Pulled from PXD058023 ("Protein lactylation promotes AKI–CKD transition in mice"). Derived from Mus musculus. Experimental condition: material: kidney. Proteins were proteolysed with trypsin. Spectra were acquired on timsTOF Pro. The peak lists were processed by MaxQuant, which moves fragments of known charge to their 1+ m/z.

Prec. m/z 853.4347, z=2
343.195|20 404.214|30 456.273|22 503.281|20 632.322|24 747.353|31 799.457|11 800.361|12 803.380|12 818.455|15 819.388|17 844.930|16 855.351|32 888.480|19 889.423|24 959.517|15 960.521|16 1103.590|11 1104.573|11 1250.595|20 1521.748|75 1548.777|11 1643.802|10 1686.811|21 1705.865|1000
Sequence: IASAIM(ox)K(hib)AADEVAEGK
Confidence: 90%
Alternative assignments: none
Mass error: -3.3 ppm
Explained intensity: 89%
Cleavages seen: 9 of 15
Protein match: Fumarate hydratase, mitochondrial (Fh, P97807)
Taxon: Mus musculus
Order not fixed by the main ion series: I1-A2, S3-A4, M6-K7, A13-K16
Ion assignments: 343.195 [b4+]; 404.214 [y4+]; 456.273 [b5+]; 503.281 [y5+]; 632.322 [y6+]; 747.353 [y7+]; 844.930 [prec-NH3++]; 888.480 [b8+]; 889.423 [y9+]; 959.517 [b9+]; 960.521 [b9+ isotope]; 1250.595 [y11+]; 1521.748 [y14+]; 1705.865 [prec+]